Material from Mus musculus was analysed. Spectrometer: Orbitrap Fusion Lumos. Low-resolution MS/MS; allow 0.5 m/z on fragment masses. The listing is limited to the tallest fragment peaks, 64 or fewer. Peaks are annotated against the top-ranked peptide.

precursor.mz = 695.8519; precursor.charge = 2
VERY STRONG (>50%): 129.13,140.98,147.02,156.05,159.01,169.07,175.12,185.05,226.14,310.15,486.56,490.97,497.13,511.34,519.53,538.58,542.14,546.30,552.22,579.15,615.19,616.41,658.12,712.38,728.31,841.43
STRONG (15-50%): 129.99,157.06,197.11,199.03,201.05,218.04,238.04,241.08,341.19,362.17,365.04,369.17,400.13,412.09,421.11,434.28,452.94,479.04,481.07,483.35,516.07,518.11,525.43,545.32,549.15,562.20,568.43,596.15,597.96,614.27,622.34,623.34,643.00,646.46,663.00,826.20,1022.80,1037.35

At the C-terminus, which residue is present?
K, that is, lysine.

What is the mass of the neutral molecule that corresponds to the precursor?
Take the m/z, subtract 1.00728, multiply what remains by 2, and you get 1389.689 Da.

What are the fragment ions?
| m/z | ion |
|---|---|
| 147.02 | y1 |
| 362.17 | y3 |
| 546.30 | y5 |
| 826.20 | y7 |
| 568.43 | y10^2 |
| 169.07 | b2 |
| 615.19 | y6-H3PO4 |
| 728.31 | y7-H3PO4 |
| 841.43 | y8-H3PO4 |
| 140.98 | a2 |

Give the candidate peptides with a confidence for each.
- APSPVLLS(+79.97)PSSQK [95%]

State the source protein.
ETS domain-containing protein Elk-3 (Elk3, P41971), residues 396 to 408.

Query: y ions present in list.
y1, y3, y5, y7 and y10.

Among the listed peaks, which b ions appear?
b2.